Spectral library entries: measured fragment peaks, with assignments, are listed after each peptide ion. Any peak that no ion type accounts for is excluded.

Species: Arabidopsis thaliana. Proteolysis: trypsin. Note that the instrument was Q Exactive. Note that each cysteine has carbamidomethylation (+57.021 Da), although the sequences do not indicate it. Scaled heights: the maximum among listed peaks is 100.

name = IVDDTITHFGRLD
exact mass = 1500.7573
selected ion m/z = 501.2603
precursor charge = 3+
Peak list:
332.108 (rel. int. 23) <int(DDT)>
372.690 (rel. int. 20) <y6 2+>
423.213 (rel. int. 21) <y7 2+>
460.250 (rel. int. 24) <y4>
479.756 (rel. int. 9) <y8 2+>
530.279 (rel. int. 16) <y9 2+>
587.796 (rel. int. 25) <y10 2+>
607.320 (rel. int. 41) <y5>
636.304 (rel. int. 12) <y11-H2O 2+>
645.313 (rel. int. 74) <y11 2+>
694.847 (rel. int. 36) <y12 2+>
744.386 (rel. int. 56) <y6>
845.426 (rel. int. 100) <y7>
958.507 (rel. int. 19) <y8>
Est. probability: 0.99